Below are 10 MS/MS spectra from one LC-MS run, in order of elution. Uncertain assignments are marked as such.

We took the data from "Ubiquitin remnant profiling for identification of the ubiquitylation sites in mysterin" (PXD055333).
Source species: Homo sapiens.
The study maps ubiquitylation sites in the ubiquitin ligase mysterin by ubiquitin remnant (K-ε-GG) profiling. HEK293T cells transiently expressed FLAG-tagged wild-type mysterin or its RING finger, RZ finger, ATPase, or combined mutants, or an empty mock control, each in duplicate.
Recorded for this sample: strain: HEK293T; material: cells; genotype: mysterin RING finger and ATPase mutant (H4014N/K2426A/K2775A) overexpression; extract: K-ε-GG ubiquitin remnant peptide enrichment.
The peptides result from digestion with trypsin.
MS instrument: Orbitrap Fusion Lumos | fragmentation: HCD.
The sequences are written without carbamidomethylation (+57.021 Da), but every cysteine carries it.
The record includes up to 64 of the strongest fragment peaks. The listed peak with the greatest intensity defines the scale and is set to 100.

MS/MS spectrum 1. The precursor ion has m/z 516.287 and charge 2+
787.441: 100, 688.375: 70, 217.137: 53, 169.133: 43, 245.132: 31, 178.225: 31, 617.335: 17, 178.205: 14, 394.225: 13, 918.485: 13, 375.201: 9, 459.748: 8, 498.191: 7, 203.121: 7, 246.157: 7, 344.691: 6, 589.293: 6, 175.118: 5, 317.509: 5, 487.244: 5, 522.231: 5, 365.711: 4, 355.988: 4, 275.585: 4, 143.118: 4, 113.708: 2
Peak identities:
y1 +R 175.12
y2 +A 246.16
y3 +E 375.20
y4 +K(+114.04) 617.34
y5 +A 688.38
y5^2 344.69
y6 +V 787.44
y6^2 394.23
y7 +M 918.49
y7^2 459.75
b2 +LM 245.13
a2 217.14
Possible sequences: {"LMVAK(+114.04)EAR": "99%"}
Monoisotopic mass: 1030.5593 Da | Residues whose order the peaks leave open: none

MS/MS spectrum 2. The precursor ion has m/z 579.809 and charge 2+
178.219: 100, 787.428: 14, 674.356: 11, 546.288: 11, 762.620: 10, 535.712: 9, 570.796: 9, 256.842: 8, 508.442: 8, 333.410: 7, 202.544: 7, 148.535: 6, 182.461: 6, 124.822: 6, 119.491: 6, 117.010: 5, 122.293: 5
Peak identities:
y4 546.29
y5 +Q 674.36
y6 +L 787.43
parent-18^2 570.80
Possible sequences: {"EK(+114.04)LQEELR": "90%"}
Monoisotopic mass: 1157.6041 Da | Residues whose order the peaks leave open: E1-K2, E5-R8

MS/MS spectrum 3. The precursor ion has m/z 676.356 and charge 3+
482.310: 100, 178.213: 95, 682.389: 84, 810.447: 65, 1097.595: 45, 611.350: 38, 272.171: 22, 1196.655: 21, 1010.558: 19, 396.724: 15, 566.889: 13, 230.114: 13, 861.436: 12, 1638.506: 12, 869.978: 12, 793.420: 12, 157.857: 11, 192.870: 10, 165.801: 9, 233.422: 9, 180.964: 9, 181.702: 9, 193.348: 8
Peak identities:
y2 +PR 272.17
y4 +PL 482.31
y5 +E 611.35
y6 +A 682.39
y7 +Q 810.45
y9 +SL 1010.56
y10 +S 1097.60
y11 +V 1196.66
y7-17 793.42
y7-18^2 396.72
int TQ 230.11
Possible sequences: {"GNTQTSK(+114.04)VSSLQAEPLPR": "90%"}
Monoisotopic mass: 2026.0443 Da | Residues whose order the peaks leave open: G1-K7, S10-L11, P15-L16, P17-R18

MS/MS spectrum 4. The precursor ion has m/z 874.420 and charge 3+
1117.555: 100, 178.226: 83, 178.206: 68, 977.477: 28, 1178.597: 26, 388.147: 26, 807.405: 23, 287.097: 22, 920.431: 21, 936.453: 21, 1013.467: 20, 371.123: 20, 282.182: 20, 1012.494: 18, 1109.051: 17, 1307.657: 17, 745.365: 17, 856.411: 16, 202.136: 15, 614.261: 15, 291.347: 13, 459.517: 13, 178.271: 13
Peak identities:
y7 807.41
y8 +E 936.45
y9 +K(+114.04) 1178.60
y10 +E 1307.66
y15^2 920.43
y17^2 +AL 1012.49
y19^2 +PL 1117.56
b3 +GND 287.10
b4 +T 388.15
y19-17^2 1109.05
b4-17 371.12
int PLA 282.18
Possible sequences: {"GNDTPLALESTNTEK(+114.04)ETSLEETK": "90%"}
Monoisotopic mass: 2620.2352 Da | Residues whose order the peaks leave open: G1-D3, P5-L6, A7-L8, E9-T13, T17-K23

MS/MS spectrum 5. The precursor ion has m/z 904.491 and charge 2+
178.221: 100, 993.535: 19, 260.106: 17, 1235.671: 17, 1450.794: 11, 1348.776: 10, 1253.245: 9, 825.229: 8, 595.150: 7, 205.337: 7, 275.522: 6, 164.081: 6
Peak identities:
y8 993.54
y9 +K(+114.04) 1235.67
y10 +L 1348.78
b2 +MQ 260.11
Possible sequences: {"MQVTLK(+114.04)TLQQQTFK": "90%"}
Monoisotopic mass: 1806.9662 Da | Residues whose order the peaks leave open: M1-Q2, V3-T4, T7-K14

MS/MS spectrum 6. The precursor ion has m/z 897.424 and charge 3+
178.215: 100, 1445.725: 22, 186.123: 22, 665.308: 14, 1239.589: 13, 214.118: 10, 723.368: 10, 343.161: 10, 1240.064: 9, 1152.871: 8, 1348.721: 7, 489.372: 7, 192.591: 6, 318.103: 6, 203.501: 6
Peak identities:
y7 665.31
y13 1445.73
y13^2 723.37
b2 +NV 214.12
b3 +E 343.16
a2 186.12
Possible sequences: {"NVESIAEQMENPDLK(+114.04)NVGSSTGEK": "60%"}

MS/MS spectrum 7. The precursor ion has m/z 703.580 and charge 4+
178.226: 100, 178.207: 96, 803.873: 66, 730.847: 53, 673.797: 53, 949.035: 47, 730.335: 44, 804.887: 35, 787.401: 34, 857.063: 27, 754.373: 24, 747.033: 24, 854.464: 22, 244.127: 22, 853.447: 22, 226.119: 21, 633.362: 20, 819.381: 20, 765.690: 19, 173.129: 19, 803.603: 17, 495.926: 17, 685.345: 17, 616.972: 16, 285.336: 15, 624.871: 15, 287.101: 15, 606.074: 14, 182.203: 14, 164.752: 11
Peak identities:
y10^2 673.80
y11^2 +I 730.34
y12^2 +F 803.87
y13^3 +K(+114.04) 616.97
y17^3 765.69
b2 +DK 244.13
b2-18 226.12
Possible sequences: {"DKLCGPYEK(+114.04)FICEQDHQNFLR": "85%", "DK(+114.04)LCGPYEKFICEQDHQNFLR": "5%"}
Monoisotopic mass: 2810.2905 Da | Residues whose order the peaks leave open: D1-K2, L3-C4, G5-E8, C12-R21

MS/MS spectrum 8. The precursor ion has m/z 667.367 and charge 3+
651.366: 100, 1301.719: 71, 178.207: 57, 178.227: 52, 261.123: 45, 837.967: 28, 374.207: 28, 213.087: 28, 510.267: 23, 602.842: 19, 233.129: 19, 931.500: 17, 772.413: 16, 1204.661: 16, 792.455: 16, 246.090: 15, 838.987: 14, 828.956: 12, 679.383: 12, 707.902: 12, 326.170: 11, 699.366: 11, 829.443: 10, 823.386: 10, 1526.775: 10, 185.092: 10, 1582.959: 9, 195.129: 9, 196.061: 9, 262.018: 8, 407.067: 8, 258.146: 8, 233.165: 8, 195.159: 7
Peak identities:
y4 510.27
y9 1204.66
y9^2 602.84
y10 +P 1301.72
y10^2 651.37
y11^2 +L 707.90
y13^2 +PY 837.97
b2 +DP 213.09
b3 +I 326.17
b6 +PYL 699.37
y2-18 258.15
y13-18^2 828.96
y13-17^2 829.44
a2 185.09
int PY-28 233.13
int PY 261.12
int IPY 374.21
int PPLEK(+114.04)L 792.46
Possible sequences: {"DPIPYLPPLEK(+114.04)LPHEK": "90%"}
Monoisotopic mass: 1999.0779 Da | Residues whose order the peaks leave open: D1-P2, P4-Y5, P8-L12, P13-K16

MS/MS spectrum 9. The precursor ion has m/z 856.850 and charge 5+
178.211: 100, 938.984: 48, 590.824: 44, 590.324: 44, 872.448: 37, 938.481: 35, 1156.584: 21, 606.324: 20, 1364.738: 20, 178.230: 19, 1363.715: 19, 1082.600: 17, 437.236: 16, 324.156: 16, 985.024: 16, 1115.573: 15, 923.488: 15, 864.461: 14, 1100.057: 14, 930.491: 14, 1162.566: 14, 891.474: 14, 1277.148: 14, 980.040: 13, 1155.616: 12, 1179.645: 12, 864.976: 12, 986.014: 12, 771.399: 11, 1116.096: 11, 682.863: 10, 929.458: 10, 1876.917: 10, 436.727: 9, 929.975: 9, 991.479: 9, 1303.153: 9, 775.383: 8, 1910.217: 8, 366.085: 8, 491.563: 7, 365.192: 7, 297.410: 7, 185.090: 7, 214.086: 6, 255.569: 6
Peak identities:
y7 775.38
y8 +P 872.45
y8^2 436.73
y10 +PL 1082.60
y11 +P 1179.65
y11^2 590.32
y13 +PS 1363.72
y17^2 864.46
y20^2 +PSG 985.02
b9 1155.62
b16^2 938.48
b19^2 +PPE 1100.06
b20^2 +L 1156.58
b20^3 771.40
b23^2 +PSG 1277.15
b16-18^2 929.46
b16-17^2 929.98
int PPE 324.16
y11^2 iso1 590.82
b16^2 iso1 938.98
Possible sequences: {"FVHK(+114.04)EGLMVGHQPSTLPPELPSGPPGLPSPPLPEEALGTR": "90%"}
Monoisotopic mass: 4279.2100 Da | Residues whose order the peaks leave open: F1-V9, G10-L16, P17-E19, P21-G23, P24-L27, P28-S29, P31-L32, E34-R40

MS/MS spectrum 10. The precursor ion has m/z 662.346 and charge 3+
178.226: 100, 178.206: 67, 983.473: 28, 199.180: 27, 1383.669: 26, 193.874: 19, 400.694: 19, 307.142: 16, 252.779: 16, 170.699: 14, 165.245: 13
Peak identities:
y2 +CK 307.14
y7 983.47
y11 1383.67
a2 199.18
Possible sequences: {"IIDFLSALEGFK(+114.04)VMCK": "60%"}